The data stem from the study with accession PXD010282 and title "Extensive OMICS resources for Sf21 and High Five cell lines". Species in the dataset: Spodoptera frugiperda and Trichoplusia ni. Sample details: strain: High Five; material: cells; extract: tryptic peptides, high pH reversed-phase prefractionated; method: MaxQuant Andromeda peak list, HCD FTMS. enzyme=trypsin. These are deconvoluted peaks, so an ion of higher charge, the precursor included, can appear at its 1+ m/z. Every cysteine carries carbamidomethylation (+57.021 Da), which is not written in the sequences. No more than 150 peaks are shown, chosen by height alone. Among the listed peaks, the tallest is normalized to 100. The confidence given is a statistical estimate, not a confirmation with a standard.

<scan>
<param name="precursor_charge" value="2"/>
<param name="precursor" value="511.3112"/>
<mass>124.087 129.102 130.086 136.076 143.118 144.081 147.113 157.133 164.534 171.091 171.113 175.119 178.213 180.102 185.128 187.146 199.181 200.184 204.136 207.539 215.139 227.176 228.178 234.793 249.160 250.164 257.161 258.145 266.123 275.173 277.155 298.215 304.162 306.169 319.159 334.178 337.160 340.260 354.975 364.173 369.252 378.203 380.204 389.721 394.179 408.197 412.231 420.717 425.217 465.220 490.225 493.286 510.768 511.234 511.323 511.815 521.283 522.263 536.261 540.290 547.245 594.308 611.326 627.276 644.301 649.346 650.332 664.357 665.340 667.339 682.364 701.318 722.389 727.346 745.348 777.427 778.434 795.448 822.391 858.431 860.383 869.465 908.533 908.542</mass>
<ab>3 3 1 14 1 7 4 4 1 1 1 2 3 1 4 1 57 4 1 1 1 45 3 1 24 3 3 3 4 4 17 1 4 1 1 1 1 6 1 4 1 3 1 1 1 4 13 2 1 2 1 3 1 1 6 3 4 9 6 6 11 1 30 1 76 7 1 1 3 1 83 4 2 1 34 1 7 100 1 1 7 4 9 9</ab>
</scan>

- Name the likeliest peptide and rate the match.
  - LLIAAQHQK 99%

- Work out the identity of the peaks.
  129.102 (y1-H2O); 130.086 (y1-NH3); 147.113 (y1); 157.133 (IA-CO internal); 185.128 (IA internal); 199.181 (a2); 200.184 (a2 M+1); 227.176 (b2); 228.178 (b2 M+1); 257.161 (y2-H2O); 258.145 (y2-NH3); 266.123 (QH internal); 275.173 (y2); 298.215 (LIA internal); 306.169 (y5++); 337.160 (AQH internal); 340.260 (b3); 369.252 (LIAA internal); 408.197 (AAQH internal); 412.231 (y3); 465.220 (AQHQ internal); 540.290 (y4); 611.326 (y5); 665.340 (y6-NH3); 682.364 (y6); 795.448 (y7); 908.533 (y8)

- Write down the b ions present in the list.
  b2 and b3.